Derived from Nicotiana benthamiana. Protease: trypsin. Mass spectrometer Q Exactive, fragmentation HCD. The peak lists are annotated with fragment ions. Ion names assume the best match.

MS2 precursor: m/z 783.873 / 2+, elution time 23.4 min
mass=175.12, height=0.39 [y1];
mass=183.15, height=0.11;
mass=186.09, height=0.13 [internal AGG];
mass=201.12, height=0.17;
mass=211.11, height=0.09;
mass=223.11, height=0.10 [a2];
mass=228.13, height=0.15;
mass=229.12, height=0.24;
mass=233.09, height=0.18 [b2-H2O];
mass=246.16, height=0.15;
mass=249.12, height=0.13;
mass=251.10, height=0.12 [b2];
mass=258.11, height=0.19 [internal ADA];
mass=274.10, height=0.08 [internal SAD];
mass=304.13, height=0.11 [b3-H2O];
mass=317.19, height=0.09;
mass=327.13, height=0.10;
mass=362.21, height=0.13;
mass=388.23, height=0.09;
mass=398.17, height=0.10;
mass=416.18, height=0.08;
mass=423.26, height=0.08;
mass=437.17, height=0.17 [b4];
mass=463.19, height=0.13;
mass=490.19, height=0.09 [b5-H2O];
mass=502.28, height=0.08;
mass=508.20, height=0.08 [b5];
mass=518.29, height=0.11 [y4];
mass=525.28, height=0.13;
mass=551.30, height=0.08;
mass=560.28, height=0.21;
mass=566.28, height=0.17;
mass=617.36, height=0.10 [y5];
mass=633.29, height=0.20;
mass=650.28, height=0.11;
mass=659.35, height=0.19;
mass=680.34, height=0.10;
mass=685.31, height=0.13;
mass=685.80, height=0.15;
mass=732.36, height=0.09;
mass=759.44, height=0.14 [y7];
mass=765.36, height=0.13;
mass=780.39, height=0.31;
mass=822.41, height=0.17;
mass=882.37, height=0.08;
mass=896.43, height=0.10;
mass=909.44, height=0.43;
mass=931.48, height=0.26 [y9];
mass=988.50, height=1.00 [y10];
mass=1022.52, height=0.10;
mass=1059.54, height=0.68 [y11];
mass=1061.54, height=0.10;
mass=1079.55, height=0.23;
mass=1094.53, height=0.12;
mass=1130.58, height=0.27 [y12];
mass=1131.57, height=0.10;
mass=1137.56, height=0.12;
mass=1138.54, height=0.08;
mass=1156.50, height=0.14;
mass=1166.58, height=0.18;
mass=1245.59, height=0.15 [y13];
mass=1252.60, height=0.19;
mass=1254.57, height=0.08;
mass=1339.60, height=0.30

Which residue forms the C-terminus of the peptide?
Arginine, i.e. R.

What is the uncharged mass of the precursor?
Result 1565.731 Da; calc: (m/z − 1.00728) × 2.

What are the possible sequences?
1. YSADAAGGDAAVELTR, firm

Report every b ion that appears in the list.
b2, b4 and b5.